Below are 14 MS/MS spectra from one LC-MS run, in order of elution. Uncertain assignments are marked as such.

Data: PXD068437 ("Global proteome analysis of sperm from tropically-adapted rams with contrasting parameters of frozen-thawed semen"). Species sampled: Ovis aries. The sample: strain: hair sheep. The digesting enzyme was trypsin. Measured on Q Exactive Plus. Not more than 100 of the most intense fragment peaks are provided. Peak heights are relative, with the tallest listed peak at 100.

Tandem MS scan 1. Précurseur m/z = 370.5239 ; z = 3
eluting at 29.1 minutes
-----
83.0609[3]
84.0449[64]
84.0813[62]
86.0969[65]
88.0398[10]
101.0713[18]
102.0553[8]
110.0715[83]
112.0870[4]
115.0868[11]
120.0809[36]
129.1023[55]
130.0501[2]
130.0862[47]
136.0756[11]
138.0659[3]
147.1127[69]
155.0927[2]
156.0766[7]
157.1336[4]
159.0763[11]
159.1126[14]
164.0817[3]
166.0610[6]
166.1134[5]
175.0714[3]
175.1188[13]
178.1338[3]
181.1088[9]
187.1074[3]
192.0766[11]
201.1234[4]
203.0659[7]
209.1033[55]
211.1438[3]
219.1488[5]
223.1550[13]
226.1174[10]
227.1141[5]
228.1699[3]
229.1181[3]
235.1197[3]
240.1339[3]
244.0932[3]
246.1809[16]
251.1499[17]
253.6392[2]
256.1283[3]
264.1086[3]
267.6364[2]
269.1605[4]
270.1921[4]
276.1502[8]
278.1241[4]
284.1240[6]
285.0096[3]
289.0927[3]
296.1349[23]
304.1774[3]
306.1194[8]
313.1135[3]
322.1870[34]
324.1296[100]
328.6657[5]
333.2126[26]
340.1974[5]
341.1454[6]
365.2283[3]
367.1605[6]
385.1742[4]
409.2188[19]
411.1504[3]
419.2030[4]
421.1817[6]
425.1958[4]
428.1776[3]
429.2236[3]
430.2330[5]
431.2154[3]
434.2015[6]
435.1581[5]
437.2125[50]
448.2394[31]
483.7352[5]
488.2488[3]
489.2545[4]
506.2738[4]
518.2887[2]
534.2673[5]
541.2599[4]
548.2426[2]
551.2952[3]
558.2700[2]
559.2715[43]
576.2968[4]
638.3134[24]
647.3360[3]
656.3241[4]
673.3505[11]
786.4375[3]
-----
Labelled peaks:
ion	m/z
y1 +K	147.11
y2 +V	246.18
y3^2 +A	159.11
b4	430.23
b5 +E	559.27
y1-18	129.10
y1-17	130.09
y2-18	228.17
y5-17^2	267.64
b5-18	541.26
E-18 immonium	84.04
K-17 immonium	84.08
E immonium	102.06
Peptide: KATEESM(+15.99)AVK (40%); or other (60%)

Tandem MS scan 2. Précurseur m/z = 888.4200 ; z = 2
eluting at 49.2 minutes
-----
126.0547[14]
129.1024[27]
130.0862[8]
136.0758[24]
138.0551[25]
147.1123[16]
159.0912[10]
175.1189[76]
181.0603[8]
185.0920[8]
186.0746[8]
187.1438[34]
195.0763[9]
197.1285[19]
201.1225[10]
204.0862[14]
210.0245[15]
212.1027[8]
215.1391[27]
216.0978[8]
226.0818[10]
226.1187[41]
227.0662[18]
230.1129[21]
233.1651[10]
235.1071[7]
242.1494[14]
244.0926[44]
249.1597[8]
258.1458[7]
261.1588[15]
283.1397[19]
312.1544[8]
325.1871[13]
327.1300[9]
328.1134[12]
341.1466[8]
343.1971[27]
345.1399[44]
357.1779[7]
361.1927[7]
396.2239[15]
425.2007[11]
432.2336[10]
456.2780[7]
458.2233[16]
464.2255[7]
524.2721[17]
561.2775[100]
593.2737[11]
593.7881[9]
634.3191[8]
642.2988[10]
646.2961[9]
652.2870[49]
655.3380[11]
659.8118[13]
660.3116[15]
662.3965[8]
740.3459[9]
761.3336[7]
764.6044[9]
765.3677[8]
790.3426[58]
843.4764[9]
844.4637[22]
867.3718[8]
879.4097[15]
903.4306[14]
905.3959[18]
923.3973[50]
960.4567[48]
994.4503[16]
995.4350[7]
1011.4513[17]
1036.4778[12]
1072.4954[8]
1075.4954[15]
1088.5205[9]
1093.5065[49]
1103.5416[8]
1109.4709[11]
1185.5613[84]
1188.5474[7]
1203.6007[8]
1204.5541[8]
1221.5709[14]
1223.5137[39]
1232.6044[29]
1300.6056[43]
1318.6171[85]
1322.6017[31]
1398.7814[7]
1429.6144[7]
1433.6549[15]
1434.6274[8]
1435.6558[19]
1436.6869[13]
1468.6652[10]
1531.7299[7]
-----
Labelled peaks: no assignments
Peptide: no reliable match

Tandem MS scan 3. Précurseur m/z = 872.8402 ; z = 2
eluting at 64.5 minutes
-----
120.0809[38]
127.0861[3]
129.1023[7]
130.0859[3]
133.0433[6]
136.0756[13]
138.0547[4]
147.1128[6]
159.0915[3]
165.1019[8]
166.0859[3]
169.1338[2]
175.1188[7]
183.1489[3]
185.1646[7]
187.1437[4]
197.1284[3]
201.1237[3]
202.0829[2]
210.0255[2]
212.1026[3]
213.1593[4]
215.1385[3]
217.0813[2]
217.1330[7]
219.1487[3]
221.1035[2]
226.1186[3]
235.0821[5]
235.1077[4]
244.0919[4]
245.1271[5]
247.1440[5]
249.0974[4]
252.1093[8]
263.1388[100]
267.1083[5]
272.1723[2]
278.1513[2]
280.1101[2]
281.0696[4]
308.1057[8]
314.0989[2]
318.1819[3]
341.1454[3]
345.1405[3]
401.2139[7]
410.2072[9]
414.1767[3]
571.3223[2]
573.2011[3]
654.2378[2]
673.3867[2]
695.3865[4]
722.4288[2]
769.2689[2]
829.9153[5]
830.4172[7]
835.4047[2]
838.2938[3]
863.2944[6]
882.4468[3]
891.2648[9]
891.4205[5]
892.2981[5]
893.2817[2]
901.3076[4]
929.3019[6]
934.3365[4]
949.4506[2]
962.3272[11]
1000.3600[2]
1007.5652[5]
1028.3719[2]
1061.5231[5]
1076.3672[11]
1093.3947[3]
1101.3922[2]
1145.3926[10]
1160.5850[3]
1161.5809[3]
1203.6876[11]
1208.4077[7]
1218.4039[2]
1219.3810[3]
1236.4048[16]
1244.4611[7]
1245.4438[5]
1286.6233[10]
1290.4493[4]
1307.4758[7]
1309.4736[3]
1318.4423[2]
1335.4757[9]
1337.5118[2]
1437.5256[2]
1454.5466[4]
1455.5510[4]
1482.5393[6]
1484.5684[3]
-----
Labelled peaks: no assignments
Peptide: no confident match

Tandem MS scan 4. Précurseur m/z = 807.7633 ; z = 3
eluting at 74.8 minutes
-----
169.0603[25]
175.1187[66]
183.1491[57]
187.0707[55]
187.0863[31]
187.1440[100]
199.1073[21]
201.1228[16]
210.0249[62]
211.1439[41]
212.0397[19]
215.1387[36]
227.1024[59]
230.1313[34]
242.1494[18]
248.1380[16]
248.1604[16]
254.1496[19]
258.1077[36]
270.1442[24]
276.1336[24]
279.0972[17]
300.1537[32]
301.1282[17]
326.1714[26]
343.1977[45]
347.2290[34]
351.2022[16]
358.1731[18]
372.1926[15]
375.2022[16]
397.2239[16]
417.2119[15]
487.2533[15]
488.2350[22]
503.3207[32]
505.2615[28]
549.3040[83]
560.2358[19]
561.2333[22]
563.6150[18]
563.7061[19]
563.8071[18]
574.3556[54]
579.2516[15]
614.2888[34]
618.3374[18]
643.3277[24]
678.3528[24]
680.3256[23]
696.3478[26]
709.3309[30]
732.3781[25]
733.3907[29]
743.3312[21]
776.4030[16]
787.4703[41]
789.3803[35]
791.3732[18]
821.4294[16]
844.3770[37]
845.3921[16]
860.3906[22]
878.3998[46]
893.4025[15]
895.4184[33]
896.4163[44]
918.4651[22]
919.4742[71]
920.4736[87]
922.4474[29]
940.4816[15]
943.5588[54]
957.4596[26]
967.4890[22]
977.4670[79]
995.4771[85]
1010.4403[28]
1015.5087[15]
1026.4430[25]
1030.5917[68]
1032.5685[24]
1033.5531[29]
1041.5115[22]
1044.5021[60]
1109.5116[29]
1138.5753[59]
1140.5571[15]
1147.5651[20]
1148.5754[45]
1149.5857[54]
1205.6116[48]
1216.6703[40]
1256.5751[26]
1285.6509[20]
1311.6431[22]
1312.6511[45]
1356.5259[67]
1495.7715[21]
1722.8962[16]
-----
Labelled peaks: no assignments
Peptide: unknown

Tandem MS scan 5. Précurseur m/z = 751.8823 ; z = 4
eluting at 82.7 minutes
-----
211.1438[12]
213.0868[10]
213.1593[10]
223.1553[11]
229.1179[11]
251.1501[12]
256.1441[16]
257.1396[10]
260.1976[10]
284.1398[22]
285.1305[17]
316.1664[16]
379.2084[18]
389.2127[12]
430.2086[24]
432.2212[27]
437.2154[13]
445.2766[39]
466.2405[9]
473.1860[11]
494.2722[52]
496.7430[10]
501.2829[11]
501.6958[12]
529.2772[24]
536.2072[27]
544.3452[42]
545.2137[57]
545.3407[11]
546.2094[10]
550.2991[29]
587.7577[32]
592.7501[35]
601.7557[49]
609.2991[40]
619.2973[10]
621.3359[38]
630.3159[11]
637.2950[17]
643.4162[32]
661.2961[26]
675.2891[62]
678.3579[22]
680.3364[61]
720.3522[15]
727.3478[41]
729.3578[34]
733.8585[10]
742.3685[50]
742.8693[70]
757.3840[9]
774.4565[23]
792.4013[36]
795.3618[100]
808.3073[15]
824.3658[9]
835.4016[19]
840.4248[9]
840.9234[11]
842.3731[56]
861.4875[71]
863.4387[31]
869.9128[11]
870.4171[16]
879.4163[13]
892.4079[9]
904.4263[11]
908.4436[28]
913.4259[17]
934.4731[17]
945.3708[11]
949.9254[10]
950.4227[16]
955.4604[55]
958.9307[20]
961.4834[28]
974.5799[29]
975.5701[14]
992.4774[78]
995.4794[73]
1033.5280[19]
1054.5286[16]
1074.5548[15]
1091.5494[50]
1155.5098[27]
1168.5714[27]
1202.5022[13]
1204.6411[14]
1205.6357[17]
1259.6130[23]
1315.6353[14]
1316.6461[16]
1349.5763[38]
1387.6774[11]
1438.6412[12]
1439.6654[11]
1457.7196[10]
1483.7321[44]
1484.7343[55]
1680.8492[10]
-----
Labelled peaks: no assignments
Peptide: unknown

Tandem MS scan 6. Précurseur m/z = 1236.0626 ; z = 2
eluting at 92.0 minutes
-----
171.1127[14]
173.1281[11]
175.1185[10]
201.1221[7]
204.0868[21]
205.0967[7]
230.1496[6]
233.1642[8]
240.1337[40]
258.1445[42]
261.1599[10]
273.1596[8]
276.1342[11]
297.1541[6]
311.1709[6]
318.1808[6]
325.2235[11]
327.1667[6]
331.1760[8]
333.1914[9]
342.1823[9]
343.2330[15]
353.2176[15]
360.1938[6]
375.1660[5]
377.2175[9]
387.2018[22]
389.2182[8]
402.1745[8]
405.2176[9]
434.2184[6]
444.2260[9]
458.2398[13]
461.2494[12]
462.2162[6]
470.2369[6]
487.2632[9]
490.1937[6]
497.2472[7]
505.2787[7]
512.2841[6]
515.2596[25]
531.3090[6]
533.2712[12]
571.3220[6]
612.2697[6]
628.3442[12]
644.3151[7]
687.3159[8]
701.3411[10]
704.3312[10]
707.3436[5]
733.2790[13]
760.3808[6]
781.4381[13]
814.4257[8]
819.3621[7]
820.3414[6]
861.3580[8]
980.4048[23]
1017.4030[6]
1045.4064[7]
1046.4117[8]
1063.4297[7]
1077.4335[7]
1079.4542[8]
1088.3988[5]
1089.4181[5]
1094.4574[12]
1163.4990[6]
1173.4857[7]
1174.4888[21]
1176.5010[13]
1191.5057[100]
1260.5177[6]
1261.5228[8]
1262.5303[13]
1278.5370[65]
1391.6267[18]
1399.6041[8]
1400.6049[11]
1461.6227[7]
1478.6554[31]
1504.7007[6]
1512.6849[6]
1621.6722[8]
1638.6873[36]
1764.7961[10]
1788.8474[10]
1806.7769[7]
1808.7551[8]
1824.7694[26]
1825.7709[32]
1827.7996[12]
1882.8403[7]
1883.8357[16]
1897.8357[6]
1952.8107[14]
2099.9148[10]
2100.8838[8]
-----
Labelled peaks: no assignments
Peptide: not identified

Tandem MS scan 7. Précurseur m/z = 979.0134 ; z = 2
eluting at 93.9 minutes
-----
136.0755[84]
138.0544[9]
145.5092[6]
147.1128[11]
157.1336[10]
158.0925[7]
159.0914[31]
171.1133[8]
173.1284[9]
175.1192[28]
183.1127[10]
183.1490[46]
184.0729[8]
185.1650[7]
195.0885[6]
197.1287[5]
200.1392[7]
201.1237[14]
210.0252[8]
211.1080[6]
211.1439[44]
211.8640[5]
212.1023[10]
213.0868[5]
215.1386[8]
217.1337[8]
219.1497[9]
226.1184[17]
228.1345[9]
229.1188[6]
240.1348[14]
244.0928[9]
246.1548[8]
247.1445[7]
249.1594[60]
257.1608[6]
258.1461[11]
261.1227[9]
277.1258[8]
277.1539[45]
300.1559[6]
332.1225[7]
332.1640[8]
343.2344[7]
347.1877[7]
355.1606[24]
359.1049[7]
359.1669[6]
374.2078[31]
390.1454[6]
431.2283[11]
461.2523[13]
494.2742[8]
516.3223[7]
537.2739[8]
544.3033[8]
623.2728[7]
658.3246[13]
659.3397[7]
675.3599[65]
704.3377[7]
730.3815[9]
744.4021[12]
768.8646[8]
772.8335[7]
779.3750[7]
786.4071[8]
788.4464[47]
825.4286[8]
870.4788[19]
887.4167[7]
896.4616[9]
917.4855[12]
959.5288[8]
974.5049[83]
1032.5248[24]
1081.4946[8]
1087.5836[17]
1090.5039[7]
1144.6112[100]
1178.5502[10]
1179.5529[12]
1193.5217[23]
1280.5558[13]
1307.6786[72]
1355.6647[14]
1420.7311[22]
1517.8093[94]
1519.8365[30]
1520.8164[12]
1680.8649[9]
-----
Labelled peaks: no assignments
Peptide: unassigned

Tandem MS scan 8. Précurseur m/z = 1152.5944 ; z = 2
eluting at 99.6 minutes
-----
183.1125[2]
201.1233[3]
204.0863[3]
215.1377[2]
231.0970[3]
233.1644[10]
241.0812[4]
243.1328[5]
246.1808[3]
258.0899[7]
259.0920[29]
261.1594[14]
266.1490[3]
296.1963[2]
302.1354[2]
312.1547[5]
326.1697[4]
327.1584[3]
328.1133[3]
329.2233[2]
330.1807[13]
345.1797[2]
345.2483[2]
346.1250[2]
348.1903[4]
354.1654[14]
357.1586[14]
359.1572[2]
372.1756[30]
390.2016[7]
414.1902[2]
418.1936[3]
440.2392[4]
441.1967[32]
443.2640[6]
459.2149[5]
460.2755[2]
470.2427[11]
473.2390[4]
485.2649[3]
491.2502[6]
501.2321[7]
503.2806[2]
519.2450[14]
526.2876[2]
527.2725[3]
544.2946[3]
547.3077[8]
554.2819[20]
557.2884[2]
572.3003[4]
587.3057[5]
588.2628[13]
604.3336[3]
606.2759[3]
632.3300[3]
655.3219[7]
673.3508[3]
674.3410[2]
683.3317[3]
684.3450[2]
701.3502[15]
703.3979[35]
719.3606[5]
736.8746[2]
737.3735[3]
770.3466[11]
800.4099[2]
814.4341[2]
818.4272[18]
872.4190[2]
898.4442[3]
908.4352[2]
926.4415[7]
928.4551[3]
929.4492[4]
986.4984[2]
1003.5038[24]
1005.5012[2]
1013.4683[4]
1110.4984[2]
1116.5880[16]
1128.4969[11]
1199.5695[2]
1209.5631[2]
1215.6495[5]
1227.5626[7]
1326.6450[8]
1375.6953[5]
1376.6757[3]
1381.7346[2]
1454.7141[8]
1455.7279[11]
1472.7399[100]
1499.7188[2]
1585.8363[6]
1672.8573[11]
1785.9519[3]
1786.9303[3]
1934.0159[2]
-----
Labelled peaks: no assignments
Peptide: unknown

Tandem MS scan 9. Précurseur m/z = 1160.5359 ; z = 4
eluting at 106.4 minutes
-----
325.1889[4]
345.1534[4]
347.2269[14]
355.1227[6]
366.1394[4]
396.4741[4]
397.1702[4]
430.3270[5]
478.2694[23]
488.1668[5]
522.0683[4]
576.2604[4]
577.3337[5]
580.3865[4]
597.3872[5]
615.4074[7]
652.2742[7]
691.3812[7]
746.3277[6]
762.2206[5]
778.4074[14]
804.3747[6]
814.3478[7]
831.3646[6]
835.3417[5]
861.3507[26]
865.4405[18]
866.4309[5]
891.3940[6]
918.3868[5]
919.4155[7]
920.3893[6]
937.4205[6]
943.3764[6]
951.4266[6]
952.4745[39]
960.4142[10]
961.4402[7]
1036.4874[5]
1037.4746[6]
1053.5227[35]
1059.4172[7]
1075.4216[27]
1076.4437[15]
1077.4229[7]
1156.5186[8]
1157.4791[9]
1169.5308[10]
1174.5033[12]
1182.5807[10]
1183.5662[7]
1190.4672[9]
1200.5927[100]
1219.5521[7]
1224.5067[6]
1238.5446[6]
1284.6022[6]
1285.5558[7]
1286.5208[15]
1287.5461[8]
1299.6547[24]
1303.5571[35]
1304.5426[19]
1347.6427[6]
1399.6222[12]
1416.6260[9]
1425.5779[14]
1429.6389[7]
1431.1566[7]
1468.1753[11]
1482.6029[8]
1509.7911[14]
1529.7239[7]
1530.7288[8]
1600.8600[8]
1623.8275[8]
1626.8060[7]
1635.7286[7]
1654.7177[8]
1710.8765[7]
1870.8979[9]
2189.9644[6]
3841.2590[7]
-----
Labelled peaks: no assignments
Peptide: no confident match

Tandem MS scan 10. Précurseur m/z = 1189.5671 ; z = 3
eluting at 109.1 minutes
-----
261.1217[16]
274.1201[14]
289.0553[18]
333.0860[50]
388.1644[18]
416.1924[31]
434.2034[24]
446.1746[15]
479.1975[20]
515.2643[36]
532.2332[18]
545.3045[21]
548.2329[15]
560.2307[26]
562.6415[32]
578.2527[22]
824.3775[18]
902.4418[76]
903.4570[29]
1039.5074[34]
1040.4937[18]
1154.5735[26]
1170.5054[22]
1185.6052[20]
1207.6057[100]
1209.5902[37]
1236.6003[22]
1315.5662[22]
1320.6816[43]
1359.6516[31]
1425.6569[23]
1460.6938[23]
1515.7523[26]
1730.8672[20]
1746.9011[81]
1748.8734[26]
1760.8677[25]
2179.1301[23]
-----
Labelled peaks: no assignments
Peptide: unidentified

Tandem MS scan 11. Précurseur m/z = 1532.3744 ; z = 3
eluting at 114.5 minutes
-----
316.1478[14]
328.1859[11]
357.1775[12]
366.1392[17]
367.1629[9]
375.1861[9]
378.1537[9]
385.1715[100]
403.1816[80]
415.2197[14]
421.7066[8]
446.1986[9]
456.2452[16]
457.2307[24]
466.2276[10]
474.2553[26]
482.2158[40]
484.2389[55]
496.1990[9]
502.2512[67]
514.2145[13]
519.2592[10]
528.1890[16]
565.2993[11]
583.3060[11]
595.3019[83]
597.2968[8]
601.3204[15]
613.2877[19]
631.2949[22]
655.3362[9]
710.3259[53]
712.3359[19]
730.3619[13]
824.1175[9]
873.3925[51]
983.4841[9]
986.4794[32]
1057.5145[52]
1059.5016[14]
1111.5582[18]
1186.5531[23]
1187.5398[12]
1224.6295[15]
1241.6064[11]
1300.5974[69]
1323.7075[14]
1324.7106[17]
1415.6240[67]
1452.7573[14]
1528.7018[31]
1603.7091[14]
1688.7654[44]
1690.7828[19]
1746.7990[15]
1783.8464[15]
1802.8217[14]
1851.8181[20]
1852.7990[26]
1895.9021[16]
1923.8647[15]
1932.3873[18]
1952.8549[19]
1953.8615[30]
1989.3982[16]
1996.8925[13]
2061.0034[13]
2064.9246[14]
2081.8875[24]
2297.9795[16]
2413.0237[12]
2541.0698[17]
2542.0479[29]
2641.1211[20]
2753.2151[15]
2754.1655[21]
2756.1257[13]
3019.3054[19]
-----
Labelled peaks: no assignments
Peptide: unknown

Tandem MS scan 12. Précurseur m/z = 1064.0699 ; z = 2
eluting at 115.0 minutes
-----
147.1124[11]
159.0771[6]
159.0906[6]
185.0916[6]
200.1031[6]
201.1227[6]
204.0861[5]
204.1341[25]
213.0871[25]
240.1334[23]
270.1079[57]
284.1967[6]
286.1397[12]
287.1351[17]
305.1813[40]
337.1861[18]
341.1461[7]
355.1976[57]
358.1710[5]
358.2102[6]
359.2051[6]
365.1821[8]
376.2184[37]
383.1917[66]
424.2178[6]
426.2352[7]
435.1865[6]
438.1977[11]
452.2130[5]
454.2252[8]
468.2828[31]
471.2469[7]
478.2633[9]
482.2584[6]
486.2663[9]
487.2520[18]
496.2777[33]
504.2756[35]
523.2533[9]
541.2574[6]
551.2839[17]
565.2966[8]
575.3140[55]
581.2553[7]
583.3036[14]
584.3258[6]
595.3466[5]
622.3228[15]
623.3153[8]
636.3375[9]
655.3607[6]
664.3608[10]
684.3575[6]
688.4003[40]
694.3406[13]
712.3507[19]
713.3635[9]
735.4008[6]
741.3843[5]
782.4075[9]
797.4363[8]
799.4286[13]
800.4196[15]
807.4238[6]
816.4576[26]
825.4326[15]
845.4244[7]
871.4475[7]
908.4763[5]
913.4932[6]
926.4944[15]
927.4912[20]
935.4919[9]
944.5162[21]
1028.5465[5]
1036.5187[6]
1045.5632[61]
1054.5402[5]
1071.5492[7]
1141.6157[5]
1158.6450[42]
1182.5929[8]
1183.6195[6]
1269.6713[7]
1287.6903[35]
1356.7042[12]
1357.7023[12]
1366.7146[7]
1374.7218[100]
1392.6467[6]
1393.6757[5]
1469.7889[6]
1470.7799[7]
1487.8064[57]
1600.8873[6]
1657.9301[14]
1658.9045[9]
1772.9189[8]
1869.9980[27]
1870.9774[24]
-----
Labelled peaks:
ion	m/z
y1 +K	147.11
y2 +G	204.13
y3 +T	305.18
y4 +A	376.22
y5 +Q	504.28
y6 +A	575.31
y7 +L	688.40
y8 +Q	816.46
y9 +Q	944.52
y10 +T	1045.56
y11 +L	1158.65
y12 +E	1287.69
y13 +S	1374.72
y14 +L	1487.81
y15 +L	1600.89
y18 +PDG	1870.00
y18^2	935.49
y20^2 +SV	1028.55
b2 +AS	159.08
b4 +VP	355.20
b12	1183.62
y4-18	358.21
y5-18	486.27
y5-17	487.25
y8-17	799.43
y9-17	927.49
y11-17	1141.62
y12-18	1269.67
y13-18	1356.70
y13-17	1357.70
y14-18	1469.79
y14-17	1470.78
b3-18	240.13
b4-18	337.19
b5-18	452.21
b7-18	622.32
b8-18	735.40
int(PD-28)	185.09
int(AQ)	200.10
int(LS)	201.12
int(PD)	213.09
int(PDG)	270.11
int(GLL)	284.20
int(DGL)	286.14
int(TQQ)	358.17
int(PDGL)	383.19
int(PDGLL)	496.28
Peptide: ASVPDGLLSELTQQLAQATGK (90%)

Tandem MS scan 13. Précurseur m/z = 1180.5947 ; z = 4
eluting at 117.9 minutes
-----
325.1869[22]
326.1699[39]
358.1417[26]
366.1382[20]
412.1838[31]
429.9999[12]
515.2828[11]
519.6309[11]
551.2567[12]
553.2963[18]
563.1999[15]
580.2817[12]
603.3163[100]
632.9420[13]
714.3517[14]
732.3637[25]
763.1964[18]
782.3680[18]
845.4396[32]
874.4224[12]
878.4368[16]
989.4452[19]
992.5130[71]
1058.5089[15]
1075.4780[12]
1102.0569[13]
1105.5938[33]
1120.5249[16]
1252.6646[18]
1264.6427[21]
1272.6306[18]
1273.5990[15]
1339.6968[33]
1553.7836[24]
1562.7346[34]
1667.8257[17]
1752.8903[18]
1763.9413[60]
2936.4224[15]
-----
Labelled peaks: no assignments
Peptide: not identified

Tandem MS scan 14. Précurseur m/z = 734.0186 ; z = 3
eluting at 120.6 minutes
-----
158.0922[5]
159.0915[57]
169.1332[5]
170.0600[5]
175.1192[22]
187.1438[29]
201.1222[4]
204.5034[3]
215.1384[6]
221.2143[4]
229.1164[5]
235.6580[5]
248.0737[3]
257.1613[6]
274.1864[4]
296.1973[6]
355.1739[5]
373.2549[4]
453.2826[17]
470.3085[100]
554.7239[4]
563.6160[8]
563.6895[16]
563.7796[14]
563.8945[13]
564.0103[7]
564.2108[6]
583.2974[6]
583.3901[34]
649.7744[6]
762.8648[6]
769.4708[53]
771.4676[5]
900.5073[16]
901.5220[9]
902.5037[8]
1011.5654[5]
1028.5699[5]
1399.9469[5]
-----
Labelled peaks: no assignments
Peptide: unassigned